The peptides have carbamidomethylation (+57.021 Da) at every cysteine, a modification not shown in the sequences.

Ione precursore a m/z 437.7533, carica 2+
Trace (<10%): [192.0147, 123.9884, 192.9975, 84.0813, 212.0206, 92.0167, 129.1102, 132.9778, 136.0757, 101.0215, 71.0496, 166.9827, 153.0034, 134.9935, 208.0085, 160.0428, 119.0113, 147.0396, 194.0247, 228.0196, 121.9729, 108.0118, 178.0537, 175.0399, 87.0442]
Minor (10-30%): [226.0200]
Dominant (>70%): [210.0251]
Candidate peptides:
#1 KGIVEGSGK: uncertain, 60%
Neutral mass: 873.492 Da
What each peak is:
84.0813,Imm-K-NH3

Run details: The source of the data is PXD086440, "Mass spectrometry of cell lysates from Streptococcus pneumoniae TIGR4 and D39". Species listed for the study: Streptococcus pneumoniae TIGR4 and Streptococcus pneumoniae D39. Cleavage enzyme: trypsin. MS used: Q Exactive HF.